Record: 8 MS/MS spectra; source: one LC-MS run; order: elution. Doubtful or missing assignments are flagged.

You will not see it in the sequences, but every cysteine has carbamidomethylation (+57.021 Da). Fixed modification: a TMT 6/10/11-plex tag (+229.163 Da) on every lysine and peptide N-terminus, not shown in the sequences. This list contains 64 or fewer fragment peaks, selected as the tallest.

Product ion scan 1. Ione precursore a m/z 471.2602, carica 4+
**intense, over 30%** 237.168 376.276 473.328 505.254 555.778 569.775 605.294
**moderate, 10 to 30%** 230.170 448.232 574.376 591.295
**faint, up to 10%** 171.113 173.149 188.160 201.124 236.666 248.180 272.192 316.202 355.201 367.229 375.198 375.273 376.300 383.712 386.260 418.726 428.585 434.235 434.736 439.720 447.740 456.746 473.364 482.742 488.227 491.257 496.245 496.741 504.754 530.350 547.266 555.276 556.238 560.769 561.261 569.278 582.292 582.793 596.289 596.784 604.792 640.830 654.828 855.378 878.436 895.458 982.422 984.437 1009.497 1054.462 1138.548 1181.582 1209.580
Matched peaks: 171.11 [int. AV], 201.12 [int. VT], 230.17 [cleaved tag], 237.17 [y(2) 2+], 355.20 [b(4) 2+], 367.23 [b(1)], 375.20 [b(5)-NH3 2+], 376.28 [y(1)], 383.71 [b(5) 2+], 439.72 [b(6)-NH3 2+], 448.23 [b(6) 2+], 473.33 [y(2)], 496.25 [b(7)-H2O 2+], 496.74 [b(7)-NH3 2+], 505.25 [b(7) 2+], 560.77 [b(8)-H2O 2+], 561.26 [b(8)-NH3 2+], 569.78 [b(8) 2+], 574.38 [y(3)], 596.29 [b(9)-H2O 2+], 596.78 [b(9)-NH3 2+], 605.29 [b(9) 2+], 654.83 [b(10) 2+], 878.44 [b(6)-NH3], 895.46 [b(6)], 1009.50 [b(7)], 1138.55 [b(8)], 1181.58 [a(9)], 1209.58 [b(9)]
What it could be:
* HRGEGENEAVTPK	high, 99%
Molecular formula: C74[13C]8H134N22[15N]2O26; Bond coverage: 10 of 12

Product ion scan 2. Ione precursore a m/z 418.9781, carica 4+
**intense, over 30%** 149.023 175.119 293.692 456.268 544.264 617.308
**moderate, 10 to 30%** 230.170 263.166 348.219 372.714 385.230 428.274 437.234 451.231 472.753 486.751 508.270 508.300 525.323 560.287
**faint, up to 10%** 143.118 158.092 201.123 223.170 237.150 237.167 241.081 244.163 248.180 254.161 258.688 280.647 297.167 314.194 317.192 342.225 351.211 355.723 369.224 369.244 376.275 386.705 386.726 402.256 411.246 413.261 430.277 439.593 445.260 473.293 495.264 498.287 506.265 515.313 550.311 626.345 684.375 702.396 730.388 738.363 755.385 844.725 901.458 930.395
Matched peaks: 158.09 [y(1)-NH3], 175.12 [y(1)], 230.17 [cleaved tag], 237.15 [y(4) 2+], 293.69 [y(5) 2+], 314.19 [y(2)-NH3], 385.23 [y(3)-NH3], 386.73 [y(7) 2+], 402.26 [y(3)], 451.23 [b(5) 2+], 456.27 [y(4)-NH3], 473.29 [y(4)], 486.75 [b(6) 2+], 498.29 [b(2)-NH3], 515.31 [b(2)], 544.26 [b(7) 2+], 626.35 [b(3)-NH3], 684.38 [y(6)-NH3], 755.39 [b(4)-NH3], 901.46 [b(5)]
What it could be:
* REQEEADIAARR	high, 99%
Molecular formula: C65[13C]4H118N23[15N]O24; Bond coverage: 7 of 11
Another precursor seems to contribute: SQDGLPPRR [z=3] - 428.27 [y(3)], 445.26 [b(2)], 525.32 [y(4)], 560.29 [b(3)], 617.31 [b(4)], 730.39 [b(5)]

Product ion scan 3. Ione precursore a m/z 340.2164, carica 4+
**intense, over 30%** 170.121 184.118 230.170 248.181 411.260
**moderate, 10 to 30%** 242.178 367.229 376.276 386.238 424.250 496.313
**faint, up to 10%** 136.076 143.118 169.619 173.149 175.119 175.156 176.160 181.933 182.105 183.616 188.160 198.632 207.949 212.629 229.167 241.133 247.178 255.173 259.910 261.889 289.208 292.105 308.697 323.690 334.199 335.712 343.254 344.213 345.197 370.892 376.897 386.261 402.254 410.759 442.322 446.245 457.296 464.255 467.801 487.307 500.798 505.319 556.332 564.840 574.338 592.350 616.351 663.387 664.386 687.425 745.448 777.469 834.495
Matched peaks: 184.12 [b(1) 2+], 212.63 [b(2) 2+], 230.17 [cleaved tag], 335.71 [precursor-H2O 4+], 367.23 [b(1)], 376.28 [y(1)], 424.25 [b(2)], 467.80 [y(6) 2+], 496.31 [y(7) 2+]
What it could be:
* HGFNLLAK	very low, 30%
* LNPAAREK as its M+1 isotope	very low, 25%
The evidence is split between these peptides.

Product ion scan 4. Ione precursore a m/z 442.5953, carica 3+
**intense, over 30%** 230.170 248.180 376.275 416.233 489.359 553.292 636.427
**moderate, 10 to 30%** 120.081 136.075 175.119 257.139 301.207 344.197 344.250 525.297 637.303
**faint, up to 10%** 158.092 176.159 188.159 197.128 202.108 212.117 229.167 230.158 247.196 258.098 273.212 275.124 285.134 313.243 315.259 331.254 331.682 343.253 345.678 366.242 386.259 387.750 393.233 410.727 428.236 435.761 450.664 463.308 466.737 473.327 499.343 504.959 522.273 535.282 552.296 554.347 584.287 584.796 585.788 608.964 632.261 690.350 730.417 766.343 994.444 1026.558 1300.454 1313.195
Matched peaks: 120.08 [immonium F], 230.17 [cleaved tag], 257.14 [int. HF-CO], 273.21 [a(1)], 275.12 [int. HH], 285.13 [int. HF], 301.21 [b(1)], 345.68 [b(4) 2+], 376.28 [y(1)], 416.23 [b(2)], 489.36 [y(2)], 525.30 [a(3)], 535.28 [b(3)-H2O], 553.29 [b(3)], 636.43 [y(3)], 690.35 [b(4)]
What it could be:
* ADHHFIK	high, 99%
Molecular formula: C56[13C]8H98N14[15N]2O14; Bond coverage: 6 of 6

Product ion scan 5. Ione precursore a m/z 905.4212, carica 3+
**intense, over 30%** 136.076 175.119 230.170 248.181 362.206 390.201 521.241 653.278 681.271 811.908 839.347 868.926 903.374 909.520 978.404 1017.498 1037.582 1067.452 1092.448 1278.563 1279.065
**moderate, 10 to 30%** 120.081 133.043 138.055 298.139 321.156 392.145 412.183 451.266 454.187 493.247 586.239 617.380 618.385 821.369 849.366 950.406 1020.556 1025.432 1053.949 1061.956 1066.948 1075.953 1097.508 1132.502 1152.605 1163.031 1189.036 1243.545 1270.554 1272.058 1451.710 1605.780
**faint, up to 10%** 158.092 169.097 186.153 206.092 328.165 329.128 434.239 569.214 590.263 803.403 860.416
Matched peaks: 120.08 [immonium F], 133.04 [immonium C(cam)], 136.08 [immonium Y], 158.09 [y(1)-NH3], 169.10 [int. PA], 175.12 [y(1)], 230.17 [cleaved tag], 298.14 [int. PAE], 321.16 [y(2)-NH3], 329.13 [int. CPA], 362.21 [a(1)], 390.20 [b(1)], 412.18 [int. PAEN], 434.24 [y(3)-NH3], 451.27 [y(3)], 493.25 [a(2)], 521.24 [b(2)], 586.24 [int. PGCRD], 653.28 [a(3)], 681.27 [b(3)], 803.40 [y(13)-NH3 2+], 811.91 [y(13) 2+], 821.37 [a(5)], 839.35 [b(12) 2+], 849.37 [b(5)], 860.42 [y(14)-NH3 2+], 868.93 [y(14) 2+], 903.37 [b(13) 2+], 909.52 [y(7)], 950.41 [a(6)], 978.40 [b(6)], 1017.50 [y(17) 2+], 1020.56 [y(8)-NH3], 1025.43 [b(15) 2+], 1037.58 [y(8)], 1066.95 [b(16)-H2O 2+], 1067.45 [b(16)-NH3 2+], 1075.95 [b(16) 2+], 1092.45 [b(7)], 1097.51 [y(18) 2+], 1132.50 [b(17) 2+], 1152.61 [y(9)], 1163.03 [y(19) 2+], 1189.04 [b(18) 2+], 1451.71 [y(11)-NH3], 1605.78 [y(13)-NH3]
What it could be:
* CMCPAENPGCRDQPFTILYR	high, 99%
Molecular formula: C112[13C]4H181N32[15N]O34S4; Bond coverage: 14 of 19

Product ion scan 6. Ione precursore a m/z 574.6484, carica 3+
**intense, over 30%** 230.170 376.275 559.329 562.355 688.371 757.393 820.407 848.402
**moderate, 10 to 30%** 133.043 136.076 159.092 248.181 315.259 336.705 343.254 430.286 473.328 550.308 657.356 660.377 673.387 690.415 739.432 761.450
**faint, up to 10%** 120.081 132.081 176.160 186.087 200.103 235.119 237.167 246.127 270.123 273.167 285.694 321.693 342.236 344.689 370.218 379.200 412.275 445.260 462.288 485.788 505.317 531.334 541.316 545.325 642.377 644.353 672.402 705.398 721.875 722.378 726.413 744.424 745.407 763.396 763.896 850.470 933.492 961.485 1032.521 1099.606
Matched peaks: 133.04 [immonium C(cam)], 159.09 [immonium W], 200.10 [int. AQ], 230.17 [cleaved tag], 273.17 [y(2)-NH3 2+], 315.26 [a(1)], 343.25 [b(1)], 376.28 [y(1)], 412.28 [b(2)-H2O], 430.29 [b(2)], 531.33 [a(3)], 541.32 [b(3)-H2O], 545.33 [y(2)-NH3], 559.33 [b(3)], 562.36 [y(2)], 660.38 [a(4)], 672.40 [y(3)-H2O], 673.39 [y(3)-NH3], 688.37 [b(4)], 690.42 [y(3)], 744.42 [y(4)-NH3], 761.45 [y(4)], 820.41 [a(5)], 848.40 [b(5)], 933.49 [a(6)], 961.49 [b(6)], 1032.52 [b(7)]
What it could be:
* ISEECIAQWK	high, 99%
Molecular formula: C71[13C]8H126N16[15N]2O22S; Bond coverage: 9 of 9

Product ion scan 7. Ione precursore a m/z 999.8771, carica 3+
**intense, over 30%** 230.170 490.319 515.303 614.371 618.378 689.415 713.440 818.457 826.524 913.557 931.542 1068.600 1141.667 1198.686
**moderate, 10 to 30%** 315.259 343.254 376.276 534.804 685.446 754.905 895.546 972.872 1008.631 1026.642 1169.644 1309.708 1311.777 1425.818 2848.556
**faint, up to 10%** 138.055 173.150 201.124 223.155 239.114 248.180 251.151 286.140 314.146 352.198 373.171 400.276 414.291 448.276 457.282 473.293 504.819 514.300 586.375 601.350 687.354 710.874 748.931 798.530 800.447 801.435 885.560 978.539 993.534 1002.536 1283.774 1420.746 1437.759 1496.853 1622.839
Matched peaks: 201.12 [int. LS], 223.16 [int. HL-CO], 230.17 [cleaved tag], 239.11 [int. TH], 251.15 [int. HL], 286.14 [int. IDG], 314.15 [int. NAQ], 315.26 [a(1)], 343.25 [b(1)], 352.20 [int. THL], 373.17 [int. SIDG], 376.28 [y(1)], 400.28 [b(2)], 473.29 [y(2)-NH3], 490.32 [y(2)], 515.30 [b(3)], 534.80 [y(7) 2+], 586.38 [a(4)], 601.35 [y(3)-NH3], 614.37 [b(4)], 618.38 [y(3)], 685.45 [a(5)], 687.35 [y(10) 2+], 689.42 [y(4)], 713.44 [b(5)], 798.53 [a(6)], 800.45 [y(5)-H2O], 801.44 [y(5)-NH3], 818.46 [y(5)], 826.52 [b(6)], 885.56 [a(7)], 895.55 [b(7)-H2O], 913.56 [b(7)], 931.54 [y(6)], 978.54 [precursor-CH4SO 3+], 1008.63 [b(8)-H2O], 1026.64 [b(8)], 1068.60 [y(7)], 1141.67 [b(9)], 1169.64 [y(8)], 1198.69 [b(10)], 1283.77 [a(11)], 1309.71 [y(10)-CH4SO], 1311.78 [b(11)], 1425.82 [b(12)], 1437.76 [y(11)-CH4SO], 1496.85 [b(13)], 1622.84 [y(13)-CH4SO]
What it could be:
* IGDVVLSIDGINAQGM(ox)THLEAQNK	high, 99%
Molecular formula: C123[13C]8H219N33[15N]2O42S; Bond coverage: 22 of 23

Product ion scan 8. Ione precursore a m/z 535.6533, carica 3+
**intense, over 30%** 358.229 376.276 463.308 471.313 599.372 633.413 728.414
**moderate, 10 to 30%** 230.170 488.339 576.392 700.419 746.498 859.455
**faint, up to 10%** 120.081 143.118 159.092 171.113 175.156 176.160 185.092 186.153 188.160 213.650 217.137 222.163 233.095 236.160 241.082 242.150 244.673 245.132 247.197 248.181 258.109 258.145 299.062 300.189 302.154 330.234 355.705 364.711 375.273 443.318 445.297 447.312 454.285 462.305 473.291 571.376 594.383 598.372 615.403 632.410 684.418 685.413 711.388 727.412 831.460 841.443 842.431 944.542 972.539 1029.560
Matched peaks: 143.12 [int. LG-CO], 171.11 [int. LG], 217.14 [int. ML-CO], 230.17 [cleaved tag], 242.15 [int. LQ], 245.13 [int. ML], 258.11 [int. QE], 258.15 [int. GLS], 302.15 [int. MLG], 330.23 [a(1)], 358.23 [b(1)], 376.28 [y(1)], 443.32 [a(2)], 445.30 [y(2)-H2O], 454.29 [b(2)-NH3], 463.31 [y(2)], 471.31 [b(2)], 571.38 [a(3)], 576.39 [y(3)], 599.37 [b(3)], 615.40 [y(4)-H2O], 633.41 [y(4)], 700.42 [a(4)], 711.39 [b(4)-NH3], 728.41 [b(4)], 746.50 [y(5)], 831.46 [a(5)], 841.44 [b(5)-H2O], 842.43 [b(5)-NH3], 859.46 [b(5)], 944.54 [a(6)], 972.54 [b(6)], 1029.56 [b(7)]
What it could be:
* QLQEMLGLSK	high, 99%
Molecular formula: C65[13C]8H127N15[15N]2O20S; Bond coverage: 9 of 9

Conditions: The sample was obtained from Homo sapiens. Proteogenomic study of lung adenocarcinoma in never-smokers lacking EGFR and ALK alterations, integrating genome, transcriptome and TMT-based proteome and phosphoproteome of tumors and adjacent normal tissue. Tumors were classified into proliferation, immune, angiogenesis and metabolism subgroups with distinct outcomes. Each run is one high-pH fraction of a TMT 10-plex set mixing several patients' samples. Sample conditions: material: lung tissue; clinical group: never-smoker lung adenocarcinoma without EGFR or ALK alteration; extract: tryptic peptides, high-pH reversed-phase fraction, global proteome; fraction: 21. Protease for the digest: trypsin. Peptides were fragmented with HCD and the spectra were recorded on Q Exactive.